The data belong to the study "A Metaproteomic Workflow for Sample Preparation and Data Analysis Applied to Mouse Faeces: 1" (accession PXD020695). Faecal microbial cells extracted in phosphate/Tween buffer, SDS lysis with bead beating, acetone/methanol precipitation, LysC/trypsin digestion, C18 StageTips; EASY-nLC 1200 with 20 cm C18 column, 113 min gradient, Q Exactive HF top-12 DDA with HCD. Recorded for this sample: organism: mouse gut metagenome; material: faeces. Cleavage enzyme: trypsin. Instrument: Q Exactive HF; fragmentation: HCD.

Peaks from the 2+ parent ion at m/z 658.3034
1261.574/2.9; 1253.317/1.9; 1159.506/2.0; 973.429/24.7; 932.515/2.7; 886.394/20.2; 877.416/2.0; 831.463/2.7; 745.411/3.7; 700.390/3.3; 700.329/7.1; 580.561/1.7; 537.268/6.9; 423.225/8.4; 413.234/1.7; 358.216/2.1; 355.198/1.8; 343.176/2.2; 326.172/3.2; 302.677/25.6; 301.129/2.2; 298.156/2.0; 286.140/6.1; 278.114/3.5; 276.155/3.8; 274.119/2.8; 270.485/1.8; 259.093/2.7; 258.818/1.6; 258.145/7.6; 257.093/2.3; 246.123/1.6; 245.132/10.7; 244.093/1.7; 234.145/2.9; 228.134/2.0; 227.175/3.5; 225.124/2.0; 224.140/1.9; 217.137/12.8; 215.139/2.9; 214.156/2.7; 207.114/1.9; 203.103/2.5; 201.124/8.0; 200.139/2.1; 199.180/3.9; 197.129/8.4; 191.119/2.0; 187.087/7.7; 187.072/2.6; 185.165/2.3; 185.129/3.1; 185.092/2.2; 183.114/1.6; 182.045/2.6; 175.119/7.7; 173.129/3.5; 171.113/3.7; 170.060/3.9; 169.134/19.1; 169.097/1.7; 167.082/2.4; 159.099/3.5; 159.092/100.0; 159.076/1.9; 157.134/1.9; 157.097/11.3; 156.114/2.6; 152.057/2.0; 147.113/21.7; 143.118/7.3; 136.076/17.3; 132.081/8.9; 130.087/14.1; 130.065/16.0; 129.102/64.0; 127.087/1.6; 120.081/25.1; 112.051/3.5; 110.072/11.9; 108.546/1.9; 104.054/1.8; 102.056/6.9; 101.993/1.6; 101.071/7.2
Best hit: GVWSGEYNFEK
Chance of being right: 99%
Not ruled out: none found
Mods: none
Theoretical neutral mass: 1314.5881 Da
Precursor mass error: +3.2 ppm
Backbone bonds with an ion: 8 of 10
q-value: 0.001
Order taken from the database: G1-V2, G5-E6
Ions assigned:
| m/z | ion |
|---|---|
| 102.06 | immonium E |
| 120.08 | immonium F |
| 129.10 | a2 |
| 130.09 | y1-NH3 |
| 136.08 | immonium Y |
| 147.11 | y1 |
| 157.10 | b2 |
| 159.08 | int. GE-CO |
| 159.09 | immonium W |
| 187.07 | int. GE |
| 246.12 | int. WS-CO |
| 258.15 | y2-H2O |
| 274.12 | int. WS |
| 276.16 | y2 |
| 278.11 | int. YN |
| 343.18 | b3 |
| 423.23 | y3 |
| 537.27 | y4 |
| 700.33 | y5 |
| 886.39 | y7 |
| 973.43 | y8 |
| 1159.51 | y9 |